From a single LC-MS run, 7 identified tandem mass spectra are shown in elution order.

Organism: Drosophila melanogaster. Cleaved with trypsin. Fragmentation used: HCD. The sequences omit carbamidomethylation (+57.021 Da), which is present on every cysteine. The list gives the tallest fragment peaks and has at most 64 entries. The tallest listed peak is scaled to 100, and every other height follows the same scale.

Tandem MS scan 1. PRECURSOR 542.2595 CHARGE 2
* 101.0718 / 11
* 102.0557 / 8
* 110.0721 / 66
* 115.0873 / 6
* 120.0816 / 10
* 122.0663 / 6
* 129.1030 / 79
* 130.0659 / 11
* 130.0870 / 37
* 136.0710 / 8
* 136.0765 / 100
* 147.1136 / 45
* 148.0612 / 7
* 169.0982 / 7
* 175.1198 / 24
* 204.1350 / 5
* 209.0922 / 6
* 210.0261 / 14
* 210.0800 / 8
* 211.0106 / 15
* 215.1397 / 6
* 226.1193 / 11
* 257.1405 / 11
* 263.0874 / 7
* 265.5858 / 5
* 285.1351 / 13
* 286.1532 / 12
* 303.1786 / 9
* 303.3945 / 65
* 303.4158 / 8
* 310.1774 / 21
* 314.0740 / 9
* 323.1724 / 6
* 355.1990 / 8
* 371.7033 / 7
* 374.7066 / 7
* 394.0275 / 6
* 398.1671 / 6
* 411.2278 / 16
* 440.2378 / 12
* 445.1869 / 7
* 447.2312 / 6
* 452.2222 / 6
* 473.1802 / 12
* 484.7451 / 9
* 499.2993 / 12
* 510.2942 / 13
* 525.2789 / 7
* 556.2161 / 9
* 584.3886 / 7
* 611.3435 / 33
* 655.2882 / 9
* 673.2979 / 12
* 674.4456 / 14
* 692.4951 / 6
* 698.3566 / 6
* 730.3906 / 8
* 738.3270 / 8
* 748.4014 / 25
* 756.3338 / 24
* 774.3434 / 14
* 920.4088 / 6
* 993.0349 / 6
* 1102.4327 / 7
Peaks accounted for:
147.1136	y1
310.1774	y2
411.2278	y3
510.2942	y4
611.3435	y5
748.4014	y6
374.7066	y6^2
484.7451	y8^2
473.1802	b4
673.2979	b6
774.3434	b7
129.1030	y1-18
130.0870	y1-17
730.3906	y6-18
447.2312	y7-18^2
556.2161	b5-18
655.2882	b6-18
756.3338	b7-18
445.1869	a4
110.0721	Imm-H
136.0765	Imm-Y
Interpretation: N[Deamidated]GYHTVTYK (secure, 99%)
Modifications: deamidation on N1; Elemental formula: C49H70N12O16; Error: +1.1 ppm; Source protein: Very long-chain-fatty-acid--CoA ligase bubblegum (bgm, Q9V3S9); Residues: 72-80; Order taken from the database: G2-Y3

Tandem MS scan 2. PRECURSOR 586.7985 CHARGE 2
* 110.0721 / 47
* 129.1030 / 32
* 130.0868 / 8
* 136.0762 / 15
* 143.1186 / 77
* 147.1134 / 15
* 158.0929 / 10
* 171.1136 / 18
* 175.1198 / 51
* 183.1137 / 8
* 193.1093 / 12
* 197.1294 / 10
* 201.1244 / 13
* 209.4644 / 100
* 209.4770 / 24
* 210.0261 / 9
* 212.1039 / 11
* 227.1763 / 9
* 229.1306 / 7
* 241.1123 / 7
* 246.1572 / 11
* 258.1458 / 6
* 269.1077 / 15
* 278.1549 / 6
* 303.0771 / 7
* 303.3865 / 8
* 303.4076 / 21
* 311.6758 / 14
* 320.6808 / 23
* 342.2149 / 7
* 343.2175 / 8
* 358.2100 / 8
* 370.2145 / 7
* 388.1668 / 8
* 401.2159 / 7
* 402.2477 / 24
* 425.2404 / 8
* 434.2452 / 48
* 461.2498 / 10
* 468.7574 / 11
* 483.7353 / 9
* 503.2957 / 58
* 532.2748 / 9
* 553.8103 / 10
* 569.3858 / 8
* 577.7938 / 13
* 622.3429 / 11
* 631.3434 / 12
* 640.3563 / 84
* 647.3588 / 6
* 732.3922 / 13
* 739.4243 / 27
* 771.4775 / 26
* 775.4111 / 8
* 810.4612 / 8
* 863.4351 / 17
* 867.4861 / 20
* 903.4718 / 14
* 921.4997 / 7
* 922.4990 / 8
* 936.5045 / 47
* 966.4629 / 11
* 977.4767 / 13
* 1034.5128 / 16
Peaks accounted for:
175.1198	y1
401.2159	y3
647.3588	y5
775.4111	y6
903.4718	y7
1034.5128	y8
269.1077	b2
158.0929	y1-17
241.1123	a2
110.0721	Imm-H
Interpretation: HMQQFVPER isolated at M+1 (probable, 85%)
Modifications: none; Elemental formula: C51H78N16O14S; Source protein: Distal membrane arm assembly component 2 (Dmac2, Q9VPC1); Residues: 113-121; Order taken from the database: F5-V6, P7-E8

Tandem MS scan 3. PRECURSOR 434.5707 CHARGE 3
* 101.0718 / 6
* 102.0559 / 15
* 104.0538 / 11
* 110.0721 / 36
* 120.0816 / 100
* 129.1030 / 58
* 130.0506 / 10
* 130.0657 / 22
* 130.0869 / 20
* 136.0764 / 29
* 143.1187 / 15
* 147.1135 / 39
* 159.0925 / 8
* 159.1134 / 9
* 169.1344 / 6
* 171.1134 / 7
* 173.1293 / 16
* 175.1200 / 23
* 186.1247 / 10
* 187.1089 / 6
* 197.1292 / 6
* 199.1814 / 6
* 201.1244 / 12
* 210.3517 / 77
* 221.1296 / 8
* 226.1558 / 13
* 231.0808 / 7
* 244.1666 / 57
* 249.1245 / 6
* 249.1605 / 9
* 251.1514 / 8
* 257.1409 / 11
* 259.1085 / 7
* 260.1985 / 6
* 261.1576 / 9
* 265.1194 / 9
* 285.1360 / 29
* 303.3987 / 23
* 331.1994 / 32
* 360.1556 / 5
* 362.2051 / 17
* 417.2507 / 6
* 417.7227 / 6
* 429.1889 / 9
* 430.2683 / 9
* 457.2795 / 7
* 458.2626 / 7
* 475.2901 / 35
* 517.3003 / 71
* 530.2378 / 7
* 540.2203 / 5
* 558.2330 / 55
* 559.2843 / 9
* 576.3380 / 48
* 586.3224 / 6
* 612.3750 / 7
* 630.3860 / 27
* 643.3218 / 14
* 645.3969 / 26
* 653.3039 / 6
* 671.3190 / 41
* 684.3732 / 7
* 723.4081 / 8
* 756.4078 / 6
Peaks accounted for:
147.1135	y1
244.1666	y2
331.1994	y3
430.2683	y4
517.3003	y5
630.3860	y6
285.1360	b2
429.1889	b4
558.2330	b5
671.3190	b6
129.1030	y1-18
130.0869	y1-17
226.1558	y2-18
612.3750	y6-18
540.2203	b5-18
653.3039	b6-18
257.1409	a2
530.2378	a5
643.3218	a6
159.1134	internal SV-28
173.1293	internal LS-28
187.1089	internal SV
201.1244	internal LS
102.0559	Imm-E
110.0721	Imm-H
120.0816	Imm-F
Interpretation: HFSGELLSVSPK isolated at M+1 (secure, 99%)
Modifications: none; Elemental formula: C59H93N15O18; Order taken from the database: H1-F2, S3-G4

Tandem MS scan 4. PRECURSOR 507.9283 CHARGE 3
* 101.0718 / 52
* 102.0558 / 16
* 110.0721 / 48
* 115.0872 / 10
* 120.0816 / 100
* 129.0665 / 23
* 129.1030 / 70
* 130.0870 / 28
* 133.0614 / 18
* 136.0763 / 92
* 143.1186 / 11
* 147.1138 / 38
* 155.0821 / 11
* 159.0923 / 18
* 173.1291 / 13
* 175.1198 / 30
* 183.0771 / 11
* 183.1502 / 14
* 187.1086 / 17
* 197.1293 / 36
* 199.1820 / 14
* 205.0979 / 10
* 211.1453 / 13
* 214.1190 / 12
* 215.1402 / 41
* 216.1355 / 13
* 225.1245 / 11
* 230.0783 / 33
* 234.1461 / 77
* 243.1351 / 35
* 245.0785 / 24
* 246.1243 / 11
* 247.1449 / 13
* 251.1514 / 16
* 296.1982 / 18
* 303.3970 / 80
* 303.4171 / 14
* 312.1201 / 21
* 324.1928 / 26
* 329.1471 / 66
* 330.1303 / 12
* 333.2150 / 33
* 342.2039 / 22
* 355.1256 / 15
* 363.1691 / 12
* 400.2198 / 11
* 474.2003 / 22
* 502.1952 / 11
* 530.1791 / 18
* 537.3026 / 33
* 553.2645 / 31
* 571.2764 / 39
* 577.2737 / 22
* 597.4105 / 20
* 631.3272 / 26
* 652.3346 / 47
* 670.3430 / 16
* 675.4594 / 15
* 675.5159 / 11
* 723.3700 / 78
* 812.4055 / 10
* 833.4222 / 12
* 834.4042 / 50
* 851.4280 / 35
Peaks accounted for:
147.1138	y1
234.1461	y2
333.2150	y3
537.3026	y5
652.3346	y6
723.3700	y7
851.4280	y8
243.1351	b2
342.2039	b3
571.2764	b5
670.3430	b6
129.1030	y1-18
130.0870	y1-17
216.1355	y2-18
833.4222	y8-18
834.4042	y8-17
225.1245	b2-18
324.1928	b3-18
553.2645	b5-18
102.0558	a1
215.1402	a2
187.1086	internal VS
205.0979	internal GF
214.1190	internal VN
230.0783	internal ND
247.1449	internal FV
329.1471	internal VND
101.0718	Imm-Q
120.0816	Imm-F
Interpretation: ELVNDVQADGFVSK isolated at M+1 (secure, 99%)
Modifications: none; Elemental formula: C66H105N17O24; Source protein: Larval cuticle protein 4 (Lcp4, P07189); Residues: 24-37; Order taken from the database: E1-L2, N4-D5, G10-F11

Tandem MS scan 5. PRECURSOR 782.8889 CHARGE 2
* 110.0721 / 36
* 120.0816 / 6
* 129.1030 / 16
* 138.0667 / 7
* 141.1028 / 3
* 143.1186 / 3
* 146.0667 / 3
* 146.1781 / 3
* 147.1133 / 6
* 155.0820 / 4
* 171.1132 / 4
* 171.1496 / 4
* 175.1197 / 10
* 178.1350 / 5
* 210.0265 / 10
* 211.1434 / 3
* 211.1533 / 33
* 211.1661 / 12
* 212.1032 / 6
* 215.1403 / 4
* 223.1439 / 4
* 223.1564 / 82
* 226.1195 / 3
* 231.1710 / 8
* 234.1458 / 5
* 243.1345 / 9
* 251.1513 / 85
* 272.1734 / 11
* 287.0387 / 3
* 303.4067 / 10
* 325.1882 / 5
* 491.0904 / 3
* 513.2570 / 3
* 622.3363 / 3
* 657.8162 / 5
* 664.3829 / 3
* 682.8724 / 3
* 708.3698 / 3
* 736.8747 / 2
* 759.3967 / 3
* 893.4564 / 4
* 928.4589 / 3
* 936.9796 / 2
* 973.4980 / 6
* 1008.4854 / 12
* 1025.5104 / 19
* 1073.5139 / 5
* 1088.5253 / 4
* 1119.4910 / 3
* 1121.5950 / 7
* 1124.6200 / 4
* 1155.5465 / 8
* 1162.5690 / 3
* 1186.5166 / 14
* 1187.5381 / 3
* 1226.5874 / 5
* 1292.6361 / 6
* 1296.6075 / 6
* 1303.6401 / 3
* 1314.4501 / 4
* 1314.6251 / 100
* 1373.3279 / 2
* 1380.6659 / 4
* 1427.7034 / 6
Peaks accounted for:
147.1133	y1
234.1458	y2
973.4980	y8
1088.5253	y9
1314.6251	y11
657.8162	y11^2
1427.7034	y12
251.1513	b2
129.1030	y1-18
1296.6075	y11-18
223.1564	a2
211.1434	internal LP
110.0721	Imm-H
120.0816	Imm-F
Interpretation: HLPEDETFQLVSK with a sodium ion in place of a proton (+21.982 Da); the site is not settled (probable, 90%)

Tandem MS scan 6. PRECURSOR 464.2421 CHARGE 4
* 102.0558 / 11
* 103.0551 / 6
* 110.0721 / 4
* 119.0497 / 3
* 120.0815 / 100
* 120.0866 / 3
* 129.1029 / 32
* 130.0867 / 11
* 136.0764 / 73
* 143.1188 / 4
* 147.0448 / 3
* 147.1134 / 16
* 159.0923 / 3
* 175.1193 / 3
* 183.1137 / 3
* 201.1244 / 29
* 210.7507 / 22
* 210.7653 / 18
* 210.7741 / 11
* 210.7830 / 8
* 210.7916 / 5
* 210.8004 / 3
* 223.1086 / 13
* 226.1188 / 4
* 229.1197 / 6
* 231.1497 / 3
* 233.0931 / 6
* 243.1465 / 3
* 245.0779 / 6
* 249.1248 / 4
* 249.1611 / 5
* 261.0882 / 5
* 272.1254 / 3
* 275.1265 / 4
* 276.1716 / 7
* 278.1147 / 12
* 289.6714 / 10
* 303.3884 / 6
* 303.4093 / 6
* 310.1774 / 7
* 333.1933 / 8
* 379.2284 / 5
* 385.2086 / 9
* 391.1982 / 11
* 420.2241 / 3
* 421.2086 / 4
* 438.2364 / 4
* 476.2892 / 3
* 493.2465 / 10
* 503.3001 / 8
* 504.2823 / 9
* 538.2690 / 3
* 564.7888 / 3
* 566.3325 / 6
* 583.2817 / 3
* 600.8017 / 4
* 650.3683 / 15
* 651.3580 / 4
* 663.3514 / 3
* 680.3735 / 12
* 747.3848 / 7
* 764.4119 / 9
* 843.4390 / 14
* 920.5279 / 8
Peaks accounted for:
147.1134	y1
310.1774	y2
438.2364	y3
566.3325	y4
680.3735	y5
843.4390	y6
600.8017	y9^2
276.1716	b2
391.1982	b3
504.2823	b4
651.3580	b5
129.1029	y1-18
130.0867	y1-17
420.2241	y3-18
421.2086	y3-17
663.3514	y5-17
476.2892	a4
201.1244	internal DI-28
229.1197	internal DI
243.1465	internal NK
245.0779	internal ED
278.1147	internal YN
102.0558	Imm-E
120.0815	Imm-F
136.0764	Imm-Y
Interpretation: FKDIFEDLYNKQYK isolated at M+3 (secure, 99%)
Modifications: none; Elemental formula: C88H127N19O25; Order taken from the database: F1-K2, E6-L8

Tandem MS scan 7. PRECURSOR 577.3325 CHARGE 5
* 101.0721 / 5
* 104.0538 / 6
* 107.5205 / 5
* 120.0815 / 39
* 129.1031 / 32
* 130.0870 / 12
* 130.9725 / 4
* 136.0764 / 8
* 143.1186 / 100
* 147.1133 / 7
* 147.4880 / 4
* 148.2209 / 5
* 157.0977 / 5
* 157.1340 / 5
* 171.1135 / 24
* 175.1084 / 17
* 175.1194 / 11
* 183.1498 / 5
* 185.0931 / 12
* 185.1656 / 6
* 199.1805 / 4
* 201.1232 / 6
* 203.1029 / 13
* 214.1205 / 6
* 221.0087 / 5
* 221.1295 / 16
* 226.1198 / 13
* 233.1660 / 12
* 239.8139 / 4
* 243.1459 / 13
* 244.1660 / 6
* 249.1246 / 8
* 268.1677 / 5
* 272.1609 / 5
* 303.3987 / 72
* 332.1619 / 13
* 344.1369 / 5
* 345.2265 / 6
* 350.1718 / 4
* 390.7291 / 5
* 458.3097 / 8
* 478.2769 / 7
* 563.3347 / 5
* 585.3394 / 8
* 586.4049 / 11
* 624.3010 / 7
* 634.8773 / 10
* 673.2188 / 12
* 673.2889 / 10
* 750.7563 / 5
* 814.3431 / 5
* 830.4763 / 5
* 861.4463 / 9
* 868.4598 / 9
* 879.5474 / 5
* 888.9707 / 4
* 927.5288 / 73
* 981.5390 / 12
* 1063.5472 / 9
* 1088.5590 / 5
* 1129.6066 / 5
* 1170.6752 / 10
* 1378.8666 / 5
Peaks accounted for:
175.1194	y1
345.2265	y3
458.3097	y4
586.4049	y5
830.4763	y7
927.5288	y8
585.3394	y10^2
634.8773	y11^2
171.1135	b2
272.1609	b3
143.1186	a2
244.1660	a3
268.1677	internal PGL
332.1619	internal TTF-18
350.1718	internal TTF
120.0815	Imm-F
Interpretation: GITTFIVDRETPGLIVNKPEDKLGIR isolated at M+1 (probable, 90%)
Modifications: none; Elemental formula: C129H217N35O39; Order taken from the database: G1-I2, T4-I15, N17-K18, E20-D21, G24-I25